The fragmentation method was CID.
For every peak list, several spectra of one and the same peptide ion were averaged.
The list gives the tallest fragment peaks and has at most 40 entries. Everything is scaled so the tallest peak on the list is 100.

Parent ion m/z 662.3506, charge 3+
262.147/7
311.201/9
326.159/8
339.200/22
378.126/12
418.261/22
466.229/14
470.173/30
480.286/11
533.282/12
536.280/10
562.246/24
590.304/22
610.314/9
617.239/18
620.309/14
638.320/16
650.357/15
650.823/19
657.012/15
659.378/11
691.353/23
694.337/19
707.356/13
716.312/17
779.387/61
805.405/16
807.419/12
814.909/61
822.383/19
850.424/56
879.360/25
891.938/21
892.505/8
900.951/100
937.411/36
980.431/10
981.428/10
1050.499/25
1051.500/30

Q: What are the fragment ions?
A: 418.261 y4, 533.282 y5 +N[+0.9840], 590.304 y6 +G, 691.353 y7 +T, 822.383 y8 +M, 937.411 y9 +D, 1050.499 y10 +I, 650.823 y12²⁺ +HI, 694.337 y13²⁺ +S, 779.387 y15²⁺ +GI, 814.909 y16²⁺ +A, 850.424 y17²⁺ +A, 900.951 y18²⁺ +T, 891.938 y18-H2O²⁺, 339.200 b4-H2O, 1051.500 y10 M+1

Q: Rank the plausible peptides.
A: ALTAAGISHIIDMTGN[+0.9840]TIGK, probability 0.99

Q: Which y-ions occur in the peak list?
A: y4, y5, y6, y7, y8, y9, y10, y12, y13, y15, y16, y17 and y18.

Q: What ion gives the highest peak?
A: m/z 900.951 is labelled y18²⁺, which refers to the last 18 residues (TAAGISHIIDMTGNTIGK), charge 2+.

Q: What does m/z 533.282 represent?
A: Identity of m/z 533.282: y5 - the last 5 residues (NTIGK), charge 1+.